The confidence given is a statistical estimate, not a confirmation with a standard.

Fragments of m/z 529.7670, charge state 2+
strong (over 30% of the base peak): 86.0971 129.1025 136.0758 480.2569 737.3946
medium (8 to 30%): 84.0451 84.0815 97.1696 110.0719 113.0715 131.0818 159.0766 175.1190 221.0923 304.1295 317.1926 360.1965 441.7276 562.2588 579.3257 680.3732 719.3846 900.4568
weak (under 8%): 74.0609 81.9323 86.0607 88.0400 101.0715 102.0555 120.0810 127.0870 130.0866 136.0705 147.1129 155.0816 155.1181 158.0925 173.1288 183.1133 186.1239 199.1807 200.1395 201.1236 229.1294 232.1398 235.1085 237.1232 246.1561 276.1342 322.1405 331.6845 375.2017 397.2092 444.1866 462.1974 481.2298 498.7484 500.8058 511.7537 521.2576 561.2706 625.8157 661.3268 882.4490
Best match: GTYGTVYAAR (confident, 99%)
Mods: none | Monoisotopic mass: 1057.5193 Da | Matched intensity: 62%
Peak annotations: 175.12 y1 | 246.16 y2 | 317.19 y3 | 480.26 y4 | 579.33 y5 | 680.37 y6 | 737.39 y7 | 900.46 y8 | 159.08 b2 | 322.14 b3 | 158.09 y1-NH3 | 229.13 y2-NH3 | 331.68 y6-H2O 2+ | 719.38 y7-H2O | 360.20 y7-H2O 2+ | 882.45 y8-H2O | 441.73 y8-H2O 2+ | 304.13 b3-H2O | 462.20 b5-H2O | 561.27 b6-H2O | 131.08 a2 | 521.26 p-NH3 2+ | 173.13 int(TV-CO) | 183.11 int(TV-H2O) | 201.12 int(TV) | 221.09 int(YG) | 235.11 int(YA) | 74.06 immonium T | 136.08 immonium Y

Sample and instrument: Taxon: Drosophila melanogaster. Experimental condition: strain: S2R+; material: cells; genotype: control knockdown (lacZ dsRNA). Proteolysis: trypsin. How were the spectra acquired? On Q Exactive Plus, using HCD.